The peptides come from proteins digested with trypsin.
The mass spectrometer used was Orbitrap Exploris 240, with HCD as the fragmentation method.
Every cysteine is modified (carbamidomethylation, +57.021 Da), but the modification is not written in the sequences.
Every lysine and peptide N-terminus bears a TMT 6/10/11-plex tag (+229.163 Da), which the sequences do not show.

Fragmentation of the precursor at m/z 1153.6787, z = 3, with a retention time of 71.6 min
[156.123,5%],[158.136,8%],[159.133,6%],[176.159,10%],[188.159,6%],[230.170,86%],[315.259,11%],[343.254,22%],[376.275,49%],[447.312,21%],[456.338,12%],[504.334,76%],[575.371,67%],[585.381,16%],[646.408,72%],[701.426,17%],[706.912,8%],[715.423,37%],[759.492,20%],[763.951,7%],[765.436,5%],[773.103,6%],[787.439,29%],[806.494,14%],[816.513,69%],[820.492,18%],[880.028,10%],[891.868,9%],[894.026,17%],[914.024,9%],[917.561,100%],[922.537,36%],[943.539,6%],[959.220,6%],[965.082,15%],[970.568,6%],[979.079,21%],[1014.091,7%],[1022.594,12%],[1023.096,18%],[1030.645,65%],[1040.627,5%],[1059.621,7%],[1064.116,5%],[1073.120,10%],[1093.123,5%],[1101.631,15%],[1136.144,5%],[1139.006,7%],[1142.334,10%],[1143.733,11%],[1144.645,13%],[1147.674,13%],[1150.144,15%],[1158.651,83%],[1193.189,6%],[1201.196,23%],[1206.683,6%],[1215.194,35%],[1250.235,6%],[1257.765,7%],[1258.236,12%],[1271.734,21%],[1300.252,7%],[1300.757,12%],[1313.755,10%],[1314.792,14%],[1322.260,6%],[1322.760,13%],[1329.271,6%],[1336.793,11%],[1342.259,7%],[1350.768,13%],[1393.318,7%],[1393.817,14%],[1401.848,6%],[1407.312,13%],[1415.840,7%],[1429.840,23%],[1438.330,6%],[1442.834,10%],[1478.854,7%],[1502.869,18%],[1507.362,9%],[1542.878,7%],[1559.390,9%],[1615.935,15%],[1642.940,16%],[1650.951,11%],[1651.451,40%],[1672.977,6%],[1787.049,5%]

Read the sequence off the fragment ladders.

The neutral mass of the precursor (m/z 1153.6787, 3+) is 3458.014 Da.

y series, read from the C-terminus, beginning at water plus a proton (19.018):
y1 376.275: +357.257 = K(+229.16)
y2 447.312: +71.037 = A
y3 504.334: +57.022 = G
y4 575.371: +71.037 = A
y5 646.408: +71.037 = A
y6 759.492: +113.084 = L/I
y7 816.513: +57.021 = G
y8 917.561: +101.048 = T
y9 1030.645: +113.084 = L/I
y10 1143.733: +113.088 = L/I
y11 1257.765: +114.032 = N
y12 1314.792: +57.027 = G
y13 1415.840: +101.048 = T
y14 1502.869: +87.029 = S
y16 1672.977: +170.108 = a gap that could be A + V, or G + L/I
MH+ exceeds the last y ion by 1786.04, corresponding to an unread stretch

The b series goes from the N-terminus, and its starting value is a proton (1.007):
b1 343.254: +342.247 = L/I with the terminal +229.16
b2 456.338: +113.084 = L/I
b3 585.381: +129.043 = E
b5 787.439: +202.058 = a gap that could be A + M, or D + S
b6 943.539: +156.100 = R
b8 1429.840: +486.301 = a gap that could be E + K(+229.16)
b(n) 1787.049: +357.209 = an unread stretch

These steps get as far as LLE{202.058}R{486.301}{357.209}{170.108}STGNLLTGLAAGAK, leaving the gaps open. Any L could be I.

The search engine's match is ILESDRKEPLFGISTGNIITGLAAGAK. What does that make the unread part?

202.058 Da is SD, whose residues add up to 202.059.
486.301 Da is K(tmt)E, whose residues add up to 486.300.
357.209 Da is PLF, whose residues add up to 357.205.
170.108 Da is GI, whose residues add up to 170.106.
The whole peptide comes to 3458.012 Da, against 3458.014 measured.

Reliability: 99%
Annotation: 917.561 = y8+; 230.170 = cleaved tag; 1158.651 = b17++; 504.334 = y3+; 646.408 = y5+; 816.513 = y7+; 575.371 = y4+; 1030.645 = y9+; 376.275 = y1+; 715.423 = b8++; 922.537 = b12++; 1215.194 = b18++; 787.439 = b5+; 1429.840 = b8+; 343.254 = b1+; 447.312 = y2+; 1271.734 = b19++; 979.079 = b13++; 759.492 = y6+; 820.492 = b10++; 1023.096 = b14++ iso1; 1502.869 = y14+; 894.026 = b11++; 585.381 = b3+; 1150.144 = b17-NH3++; 1101.631 = b16++; 1314.792 = y12+; 1350.768 = b21++; 1322.760 = b20++ iso1; 1407.312 = b22++; 1147.674 = precursor-H2O+++; 1022.594 = b14++; 456.338 = b2+; 1336.793 = y22++; 315.259 = a1+; 1143.733 = y10+; 1442.834 = b23++; 1313.755 = b20-NH3++; 1073.120 = b15++; 914.024 = b12-NH3++; 706.912 = b8-NH3++; 1415.840 = y13+; 1342.259 = b21-NH3++; 763.951 = b9++; 1257.765 = y11+; 1014.091 = b14-NH3++; 1322.260 = b20++; 1672.977 = y16+; 943.539 = b6+; 970.568 = b13-NH3++; 1206.683 = b18-NH3++; 1250.235 = y21-NH3++; 1401.848 = a8+; 1093.123 = b16-NH3++; 1064.116 = b15-H2O++; 1787.049 = b11+